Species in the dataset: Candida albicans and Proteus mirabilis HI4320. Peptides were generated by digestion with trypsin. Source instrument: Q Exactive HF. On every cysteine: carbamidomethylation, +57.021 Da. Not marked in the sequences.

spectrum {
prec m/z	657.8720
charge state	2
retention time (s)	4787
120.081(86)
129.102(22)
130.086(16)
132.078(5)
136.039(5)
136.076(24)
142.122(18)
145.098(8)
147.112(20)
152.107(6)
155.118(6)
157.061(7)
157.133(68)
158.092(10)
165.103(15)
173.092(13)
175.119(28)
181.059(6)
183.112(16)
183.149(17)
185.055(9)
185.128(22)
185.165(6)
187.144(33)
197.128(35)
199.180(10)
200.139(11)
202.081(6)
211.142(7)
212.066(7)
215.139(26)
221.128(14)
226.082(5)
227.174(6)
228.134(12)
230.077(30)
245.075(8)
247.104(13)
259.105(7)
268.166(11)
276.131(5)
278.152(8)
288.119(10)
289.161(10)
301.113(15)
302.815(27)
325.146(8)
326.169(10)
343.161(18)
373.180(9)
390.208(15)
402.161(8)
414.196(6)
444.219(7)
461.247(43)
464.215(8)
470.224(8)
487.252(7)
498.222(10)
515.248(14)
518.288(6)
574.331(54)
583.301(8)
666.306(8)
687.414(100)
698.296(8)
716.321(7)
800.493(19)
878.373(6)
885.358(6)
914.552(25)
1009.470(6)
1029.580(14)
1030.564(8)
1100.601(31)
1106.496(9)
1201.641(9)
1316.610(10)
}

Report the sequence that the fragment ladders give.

The uncharged mass of the precursor at m/z 657.8720 (2+) is 1313.729 Da.

In the y series, reading runs from the C-terminus and begins at water plus a proton (19.018):
y1 175.119: +156.101 = R
y ion 289.161: +114.042 = a mass that would fit N, or G + G
y ion 390.208: +101.047 = T
y ion 461.247: +71.039 = A
y ion 574.331: +113.084 = L/I
y ion 687.414: +113.083 = L/I
y ion 800.493: +113.079 = L/I
y ion 914.552: +114.059 = N
y ion 1029.580: +115.028 = D
y ion 1100.601: +71.021 = A
y ion 1201.641: +101.040 = T
Mass difference, last y ion to MH+: 113.10 = L/I

We read the b series from the N-terminus, starting from a proton (1.007):
b2 215.139: +214.132 = possibly L/I + T (order not shown)
b ion 515.248: +300.109 = possibly H + Y, or N + W (order not shown)

That gives LTADNLLLAT<114.042>R; these steps do not settle the rest. Mass does not tell L from I, so L stands for either.

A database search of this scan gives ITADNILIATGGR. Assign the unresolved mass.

114.042: GG, 114.043 by calculation
Its calculated mass is 1313.730 Da, and the precursor gives 1313.729.

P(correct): 0.99
Explained peaks: y1-NH3 = 158.092, y1 = 175.119, a2 = 187.144, b2-H2O = 197.128, b2 = 215.139, b3-H2O = 268.166, internal TAD = 288.119, y3 = 289.161, internal ADN = 301.113, internal DNI = 343.161, y4-NH3 = 373.180, y4 = 390.208, internal TADN = 402.161, internal ADNI = 414.196, y5-NH3 = 444.219, y5 = 461.247, a5 = 487.252, b5-NH3 = 498.222, b5 = 515.248, y6 = 574.331, y7 = 687.414, y8 = 800.493, y9 = 914.552, y10 = 1029.580, y11 = 1100.601, y12 = 1201.641